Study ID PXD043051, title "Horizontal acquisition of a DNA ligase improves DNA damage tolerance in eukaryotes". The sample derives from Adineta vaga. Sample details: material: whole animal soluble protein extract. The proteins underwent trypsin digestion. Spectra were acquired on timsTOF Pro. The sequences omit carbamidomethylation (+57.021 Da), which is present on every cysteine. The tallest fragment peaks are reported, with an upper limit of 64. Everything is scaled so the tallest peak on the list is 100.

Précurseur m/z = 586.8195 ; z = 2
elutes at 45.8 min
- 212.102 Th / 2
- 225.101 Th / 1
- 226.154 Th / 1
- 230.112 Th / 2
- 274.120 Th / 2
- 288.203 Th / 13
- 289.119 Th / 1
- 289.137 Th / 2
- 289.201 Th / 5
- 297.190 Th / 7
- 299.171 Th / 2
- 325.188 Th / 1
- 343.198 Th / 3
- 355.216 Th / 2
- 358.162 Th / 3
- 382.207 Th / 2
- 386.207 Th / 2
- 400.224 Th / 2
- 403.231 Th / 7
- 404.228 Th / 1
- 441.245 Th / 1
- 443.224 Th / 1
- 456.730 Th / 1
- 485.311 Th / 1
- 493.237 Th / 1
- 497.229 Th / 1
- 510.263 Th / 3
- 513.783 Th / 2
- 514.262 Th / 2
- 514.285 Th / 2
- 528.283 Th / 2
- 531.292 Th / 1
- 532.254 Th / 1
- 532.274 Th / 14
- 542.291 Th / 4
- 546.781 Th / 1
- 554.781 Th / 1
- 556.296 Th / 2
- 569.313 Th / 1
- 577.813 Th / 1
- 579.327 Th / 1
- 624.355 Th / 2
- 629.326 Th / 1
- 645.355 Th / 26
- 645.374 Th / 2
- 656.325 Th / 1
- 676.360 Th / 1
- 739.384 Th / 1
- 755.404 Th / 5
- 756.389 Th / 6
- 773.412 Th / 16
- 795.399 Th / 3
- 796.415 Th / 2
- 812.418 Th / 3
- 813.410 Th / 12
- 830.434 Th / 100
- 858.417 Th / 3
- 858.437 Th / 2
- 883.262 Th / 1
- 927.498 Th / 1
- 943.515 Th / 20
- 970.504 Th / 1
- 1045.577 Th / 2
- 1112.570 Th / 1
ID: AGTLGQLEDLR [0.99]
Modifications: none
Precursor error: +4.0 ppm
Cleavages seen: 7 of 10
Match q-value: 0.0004
Observed mass: 1171.624 Da
Order not fixed by the main ion series: A1-T3, L10-R11
Identified fragments:
- b3-H2O, 212.102
- b3, 230.112
- y2, 288.203
- int(LGQ), 299.171
- b4-H2O, 325.188
- b4, 343.198
- int(LED), 358.162
- b5-H2O, 382.207
- y3-NH3, 386.207
- b5, 400.224
- y3, 403.231
- b6-H2O, 510.263
- y9-H2O 2+, 513.783
- y4-H2O, 514.262
- b6, 528.283
- y4, 532.274
- y10-H2O 2+, 542.291
- p-H2O 2+, 577.813
- y5, 645.355
- y6-H2O, 755.404
- y6-NH3, 756.389
- y6, 773.412
- y7-H2O, 812.418
- y7-NH3, 813.410
- y7, 830.434
- y8, 943.515